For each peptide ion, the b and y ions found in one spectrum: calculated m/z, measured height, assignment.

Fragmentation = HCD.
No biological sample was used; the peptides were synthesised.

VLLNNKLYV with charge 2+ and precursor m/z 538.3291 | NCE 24
118.086 : 20.0% [y1]
213.160 : 73.0% [b2]
281.150 : 33.0% [y2]
326.244 : 10.0% [b3]
398.258 : 4.0% [b7^2]
432.253 : 21.0% [y7^2]
440.287 : 4.0% [b4]
479.790 : 20.0% [b8^2]
488.795 : 11.0% [y8^2]
522.329 : 3.0% [y4]
636.372 : 8.0% [y5]
682.425 : 7.0% [b6]
750.414 : 40.0% [y6]
795.509 : 55.0% [b7]
863.499 : 100.0% [y7]
958.572 : 35.0% [b8]
976.583 : 11.0% [y8]

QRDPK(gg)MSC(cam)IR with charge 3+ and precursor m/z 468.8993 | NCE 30
175.119 : 9.0% [y1]
268.136 : 7.0% [y4^2]
285.167 : 5.0% [b2]
288.203 : 5.0% [y2]
370.196 : 8.0% [b5^2]
400.194 : 98.0% [b3]
448.234 : 16.0% [y3]
454.726 : 4.0% [y6^2]
497.247 : 29.0% [b4]
503.252 : 81.0% [y7^2]
535.266 : 85.0% [y4]
638.816 : 7.0% [y9^2]
666.306 : 100.0% [y5]
739.385 : 7.0% [b5]
908.444 : 9.0% [y6]
1005.497 : 3.0% [y7]

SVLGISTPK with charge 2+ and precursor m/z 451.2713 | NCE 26
147.113 : 9.0% [y1]
187.108 : 43.0% [b2]
244.166 : 13.0% [y2]
300.192 : 4.0% [b3]
345.213 : 4.0% [y3]
357.213 : 3.0% [b4]
358.221 : 15.0% [y7^2]
432.245 : 10.0% [y4]
545.329 : 9.0% [y5]
602.351 : 59.0% [y6]
715.435 : 100.0% [y7]

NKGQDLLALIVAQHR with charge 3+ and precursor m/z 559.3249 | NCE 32
175.119 : 11.0% [y1]
243.145 : 5.0% [b2]
256.140 : 5.0% [y4^2]
272.130 : 2.0% [b5^2]
300.167 : 1.0% [b3]
305.675 : 14.0% [y5^2]
312.178 : 9.0% [y2]
328.672 : 4.0% [b6^2]
362.217 : 11.0% [y6^2]
385.214 : 9.0% [b7^2]
418.759 : 6.0% [y7^2]
420.732 : 14.0% [b8^2]
428.225 : 2.0% [b4]
440.236 : 17.0% [y3]
454.277 : 4.0% [y8^2]
477.274 : 5.0% [b9^2]
510.819 : 2.0% [y9^2]
511.274 : 63.0% [y4]
533.816 : 2.0% [b10^2]
543.252 : 10.0% [b5]
567.361 : 1.0% [y10^2]
610.342 : 100.0% [y5]
624.875 : 2.0% [y11^2]
656.336 : 23.0% [b6]
717.415 : 8.0% [y13^2]
723.426 : 52.0% [y6]
769.420 : 14.0% [b7]
836.510 : 21.0% [y7]
840.457 : 36.0% [b8]
907.547 : 20.0% [y8]
953.541 : 23.0% [b9]
1020.631 : 4.0% [y9]
1066.625 : 5.0% [b10]

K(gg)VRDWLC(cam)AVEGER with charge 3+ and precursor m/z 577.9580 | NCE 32
175.119 : 14.0% [y1]
295.151 : 4.0% [y5^2]
304.162 : 2.0% [y2]
307.174 : 2.0% [b4^2]
342.214 : 2.0% [b2]
361.183 : 40.0% [y3]
400.214 : 18.0% [b5^2]
410.685 : 9.0% [y7^2]
456.756 : 19.0% [b6^2]
490.226 : 79.0% [y4]
498.315 : 2.0% [b3]
536.771 : 14.0% [b7^2]
572.290 : 14.0% [b8^2]
589.294 : 77.0% [y5]
613.342 : 13.0% [b4]
660.331 : 93.0% [y6]
695.830 : 13.0% [y11^2]
745.364 : 4.0% [y12^2]
799.421 : 48.0% [b5]
820.362 : 100.0% [y7]
912.505 : 43.0% [b6]
933.446 : 6.0% [y8]
1072.536 : 4.0% [b7]
1119.525 : 1.0% [y9]
1143.573 : 7.0% [b8]